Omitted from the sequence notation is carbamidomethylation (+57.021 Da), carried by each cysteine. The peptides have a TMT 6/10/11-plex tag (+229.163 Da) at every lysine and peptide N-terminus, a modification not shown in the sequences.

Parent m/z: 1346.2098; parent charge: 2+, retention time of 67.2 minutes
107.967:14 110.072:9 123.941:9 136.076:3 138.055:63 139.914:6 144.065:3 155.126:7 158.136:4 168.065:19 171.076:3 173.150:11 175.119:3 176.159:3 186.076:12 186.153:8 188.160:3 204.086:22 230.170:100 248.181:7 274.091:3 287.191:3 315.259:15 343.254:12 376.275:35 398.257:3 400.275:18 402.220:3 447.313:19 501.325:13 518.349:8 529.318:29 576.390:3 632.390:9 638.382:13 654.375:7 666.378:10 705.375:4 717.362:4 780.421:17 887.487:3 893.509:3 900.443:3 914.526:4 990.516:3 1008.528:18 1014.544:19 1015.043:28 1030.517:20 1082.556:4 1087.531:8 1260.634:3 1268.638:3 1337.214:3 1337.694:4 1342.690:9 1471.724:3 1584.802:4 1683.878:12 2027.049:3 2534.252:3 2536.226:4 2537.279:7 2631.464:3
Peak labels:
y1 +K	376.275
y2 +A	447.313
y3 +A	518.349
y4 +N	632.390
y10	1342.690
y11 +E	1471.724
y12 +L	1584.802
y13 +V	1683.878
b1 +L	343.254
b2 +G	400.275
b3 +E	529.318
b4 +H	666.378
b5 +N	780.421
b6 +I	893.509
b7 +D	1008.528
b14++	900.443
b16++ +FI	1030.517
b17++ +N	1087.531
y9-NH3	1268.638
b7-H2O	990.516
a1	315.259
a3	501.325
a4	638.382
precursor-H2O++	1337.214
precursor-NH3++	1337.694
imm(H)	110.072
cleaved tag	230.170
Call: LGEHNIDVLEGNEQFINAAK + a sodium ion in place of a proton (+21.982 Da) (site open) [0.90]
Taxon: Sus scrofa
Neutral mass: 2690.405 Da

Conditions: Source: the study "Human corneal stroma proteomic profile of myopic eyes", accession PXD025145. Derived from Homo sapiens. Sample details: run type: fraction series; material: corneal stroma tissue (surgical lenticule); clinical group: myopia; tmt channels: low myopia (3 pools) and high myopia (3 pools); fraction: fraction 8. The peptides come from proteins digested with trypsin. Data were collected with HCD fragmentation on Q Exactive.